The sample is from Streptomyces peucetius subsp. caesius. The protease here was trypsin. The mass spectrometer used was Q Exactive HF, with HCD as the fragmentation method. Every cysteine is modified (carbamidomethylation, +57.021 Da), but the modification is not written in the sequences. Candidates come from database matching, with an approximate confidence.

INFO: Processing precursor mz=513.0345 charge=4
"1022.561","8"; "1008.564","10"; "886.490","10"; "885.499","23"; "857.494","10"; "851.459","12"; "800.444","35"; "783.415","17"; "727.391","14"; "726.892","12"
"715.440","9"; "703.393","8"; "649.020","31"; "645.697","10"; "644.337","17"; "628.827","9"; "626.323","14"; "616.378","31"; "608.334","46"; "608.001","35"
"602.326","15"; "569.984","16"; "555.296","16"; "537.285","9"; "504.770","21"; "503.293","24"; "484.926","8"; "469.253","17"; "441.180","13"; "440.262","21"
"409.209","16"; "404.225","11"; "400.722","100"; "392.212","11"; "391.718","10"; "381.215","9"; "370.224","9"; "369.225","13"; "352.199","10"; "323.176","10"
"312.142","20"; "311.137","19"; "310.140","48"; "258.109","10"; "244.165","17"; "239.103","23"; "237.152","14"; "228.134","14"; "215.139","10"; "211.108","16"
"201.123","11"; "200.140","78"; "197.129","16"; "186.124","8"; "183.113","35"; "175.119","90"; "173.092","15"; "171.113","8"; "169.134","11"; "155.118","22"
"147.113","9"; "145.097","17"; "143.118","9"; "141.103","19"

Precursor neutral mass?
2048.109 Da, found by subtracting 1.00728 from the m/z and multiplying the difference by 4.

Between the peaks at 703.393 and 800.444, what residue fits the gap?
Observed 97.051, residue mass 97.053, matched to proline (P).

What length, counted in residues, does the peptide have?
Its length is 18 residues.

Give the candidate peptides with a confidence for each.
NLNVRPVFTAHPTEAARR
Estimated confidence: 0.99

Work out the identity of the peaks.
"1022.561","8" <n/a>; "1008.564","10" <n/a>; "886.490","10" <n/a>; "885.499","23" <n/a>; "857.494","10" <n/a>; "851.459","12" <n/a>; "800.444","35" <y7>; "783.415","17" <y7-NH3>; "727.391","14" <y13^2+ isotope>; "726.892","12" <y13^2+>
"715.440","9" <n/a>; "703.393","8" <y6>; "649.020","31" <n/a>; "645.697","10" <y17^3+>; "644.337","17" <n/a>; "628.827","9" <y11^2+>; "626.323","14" <int. PTEAAR>; "616.378","31" <n/a>; "608.334","46" <y16^3+ isotope>; "608.001","35" <y16^3+>
"602.326","15" <y5>; "569.984","16" <y15^3+>; "555.296","16" <y10^2+>; "537.285","9" <n/a>; "504.770","21" <y9^2+>; "503.293","24" <n/a>; "484.926","8" <y13^3+>; "469.253","17" <y8^2+>; "441.180","13" <n/a>; "440.262","21" <n/a>
"409.209","16" <n/a>; "404.225","11" <n/a>; "400.722","100" <y7^2+>; "392.212","11" <y7-NH3^2+>; "391.718","10" <y7-H2O^2+>; "381.215","9" <n/a>; "370.224","9" <int. NVR>; "369.225","13" <n/a>; "352.199","10" <y6^2+>; "323.176","10" <n/a>
"312.142","20" <n/a>; "311.137","19" <n/a>; "310.140","48" <n/a>; "258.109","10" <n/a>; "244.165","17" <n/a>; "239.103","23" <n/a>; "237.152","14" <y4^2+>; "228.134","14" <b2>; "215.139","10" <n/a>; "211.108","16" <b2-NH3>
"201.123","11" <n/a>; "200.140","78" <a2>; "197.129","16" <int. PV>; "186.124","8" <n/a>; "183.113","35" <n/a>; "175.119","90" <y1>; "173.092","15" <int. TA>; "171.113","8" <n/a>; "169.134","11" <int. PV-CO>; "155.118","22" <n/a>
"147.113","9" <n/a>; "145.097","17" <int. TA-CO>; "143.118","9" <n/a>; "141.103","19" <n/a>

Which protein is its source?
Phosphoenolpyruvate carboxylase (ppc, A0ABY6I6E5), residues 125 to 142.

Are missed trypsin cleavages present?
1; cleavage was missed after R17.